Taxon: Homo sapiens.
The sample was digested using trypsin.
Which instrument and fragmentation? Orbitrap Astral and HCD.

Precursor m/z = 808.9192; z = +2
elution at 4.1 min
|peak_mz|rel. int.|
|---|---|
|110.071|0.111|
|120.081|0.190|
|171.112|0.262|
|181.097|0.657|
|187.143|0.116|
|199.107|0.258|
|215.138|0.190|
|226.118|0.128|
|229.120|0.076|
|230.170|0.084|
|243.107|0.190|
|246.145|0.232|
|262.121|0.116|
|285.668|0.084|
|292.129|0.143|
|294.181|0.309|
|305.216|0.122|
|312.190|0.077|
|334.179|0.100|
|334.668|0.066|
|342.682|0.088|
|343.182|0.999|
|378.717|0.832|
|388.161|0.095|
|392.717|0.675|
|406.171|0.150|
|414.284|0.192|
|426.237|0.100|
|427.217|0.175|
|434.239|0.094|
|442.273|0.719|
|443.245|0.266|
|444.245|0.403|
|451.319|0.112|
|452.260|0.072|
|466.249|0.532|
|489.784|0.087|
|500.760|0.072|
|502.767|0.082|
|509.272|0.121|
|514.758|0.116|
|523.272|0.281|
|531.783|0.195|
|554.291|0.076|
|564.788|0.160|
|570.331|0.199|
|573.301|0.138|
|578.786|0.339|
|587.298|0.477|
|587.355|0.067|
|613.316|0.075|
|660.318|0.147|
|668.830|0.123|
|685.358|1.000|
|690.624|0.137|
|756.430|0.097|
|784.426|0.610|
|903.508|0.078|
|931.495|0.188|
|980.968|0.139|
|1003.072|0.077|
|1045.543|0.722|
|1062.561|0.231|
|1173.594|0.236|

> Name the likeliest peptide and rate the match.
1. (+304.21)-HQDVFNQPTLN (firm, 99%)

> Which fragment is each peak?
110.071 → H immonium
120.081 → F immonium
171.112 → internal PT-CO
181.097 → internal PT-H2O
187.143 → internal TL-CO
199.107 → internal PT
215.138 → internal TL
226.118 → internal QP
229.120 → y2-NH3
243.107 → internal NQ
246.145 → y2
262.121 → internal FN
294.181 → internal PTL-H2O
305.216 → cleaved tag
312.190 → internal PTL
426.237 → y4-H2O
427.217 → y4-NH3
442.273 → b1
444.245 → y4
466.249 → b5++
514.758 → b6-NH3++
523.272 → b6++
554.291 → y5-H2O
570.331 → b2
578.786 → b7-NH3++
587.298 → b7++
685.358 → b3
756.430 → a4
784.426 → b4
931.495 → b5
1045.543 → b6
1173.594 → b7

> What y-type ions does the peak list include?
y2 and y4.

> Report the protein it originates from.
Fumarylacetoacetase (FAH, P16930), residues 58 to 68.

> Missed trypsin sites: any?
None were missed.

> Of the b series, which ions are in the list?
b1, b2, b3, b4, b5, b6 and b7.